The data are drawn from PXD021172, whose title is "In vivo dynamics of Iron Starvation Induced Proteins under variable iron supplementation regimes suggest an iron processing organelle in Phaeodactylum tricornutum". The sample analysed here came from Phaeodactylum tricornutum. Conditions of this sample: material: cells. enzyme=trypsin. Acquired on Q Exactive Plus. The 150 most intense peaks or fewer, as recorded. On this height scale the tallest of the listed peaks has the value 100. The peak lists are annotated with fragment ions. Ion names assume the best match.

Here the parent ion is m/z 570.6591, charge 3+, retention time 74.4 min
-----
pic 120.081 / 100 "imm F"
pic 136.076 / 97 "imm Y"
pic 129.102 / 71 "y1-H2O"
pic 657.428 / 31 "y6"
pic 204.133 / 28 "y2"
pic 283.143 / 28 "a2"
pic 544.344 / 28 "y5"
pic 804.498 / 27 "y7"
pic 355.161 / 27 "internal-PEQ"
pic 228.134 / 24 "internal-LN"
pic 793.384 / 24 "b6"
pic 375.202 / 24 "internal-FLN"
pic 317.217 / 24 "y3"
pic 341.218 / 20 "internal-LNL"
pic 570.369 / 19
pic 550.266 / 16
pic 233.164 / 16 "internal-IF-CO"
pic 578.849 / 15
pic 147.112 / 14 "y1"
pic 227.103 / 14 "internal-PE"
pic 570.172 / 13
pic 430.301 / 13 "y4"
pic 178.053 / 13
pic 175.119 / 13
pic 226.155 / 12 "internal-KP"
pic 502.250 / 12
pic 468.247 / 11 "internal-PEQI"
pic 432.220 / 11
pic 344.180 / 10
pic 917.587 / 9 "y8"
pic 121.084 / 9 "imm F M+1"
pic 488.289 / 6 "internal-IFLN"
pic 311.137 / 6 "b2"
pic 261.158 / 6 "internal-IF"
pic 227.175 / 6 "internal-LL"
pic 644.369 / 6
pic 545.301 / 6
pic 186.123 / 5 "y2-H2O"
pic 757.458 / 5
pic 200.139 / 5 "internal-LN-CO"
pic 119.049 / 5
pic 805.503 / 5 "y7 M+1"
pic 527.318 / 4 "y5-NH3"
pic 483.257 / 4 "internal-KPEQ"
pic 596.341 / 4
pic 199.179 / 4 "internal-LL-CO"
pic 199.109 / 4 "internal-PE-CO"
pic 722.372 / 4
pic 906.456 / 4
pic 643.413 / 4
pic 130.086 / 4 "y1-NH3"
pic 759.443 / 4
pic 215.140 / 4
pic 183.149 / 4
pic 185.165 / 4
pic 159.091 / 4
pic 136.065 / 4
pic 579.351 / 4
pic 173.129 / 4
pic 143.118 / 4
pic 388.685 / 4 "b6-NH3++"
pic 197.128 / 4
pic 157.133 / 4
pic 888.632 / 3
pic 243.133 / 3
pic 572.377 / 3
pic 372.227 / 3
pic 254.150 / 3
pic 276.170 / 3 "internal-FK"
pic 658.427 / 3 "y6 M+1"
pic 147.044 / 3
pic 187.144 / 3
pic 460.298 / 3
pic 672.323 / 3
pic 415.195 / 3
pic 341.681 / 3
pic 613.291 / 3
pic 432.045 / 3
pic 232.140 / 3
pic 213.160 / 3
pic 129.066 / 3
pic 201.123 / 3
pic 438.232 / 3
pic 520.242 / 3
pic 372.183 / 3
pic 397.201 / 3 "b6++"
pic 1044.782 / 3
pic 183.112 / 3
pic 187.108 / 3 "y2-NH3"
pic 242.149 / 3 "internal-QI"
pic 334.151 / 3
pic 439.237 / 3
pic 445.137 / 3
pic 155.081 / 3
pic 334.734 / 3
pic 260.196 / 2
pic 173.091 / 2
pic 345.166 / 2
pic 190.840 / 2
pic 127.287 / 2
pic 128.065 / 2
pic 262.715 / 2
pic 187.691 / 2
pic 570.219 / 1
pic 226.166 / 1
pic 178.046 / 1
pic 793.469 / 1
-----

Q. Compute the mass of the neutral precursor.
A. 1708.955 Da = 3 × (m/z − 1.00728).

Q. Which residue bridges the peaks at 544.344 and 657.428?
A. Delta = 113.084; match: leucine or isoleucine (L/I) (residue mass 113.084).

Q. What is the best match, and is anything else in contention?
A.
  YFKPEQIFLNLLGK	0.99

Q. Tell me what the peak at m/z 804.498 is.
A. m/z 804.498 is assigned as y7, that is, the last 7 residues (FLNLLGK), charge 1+.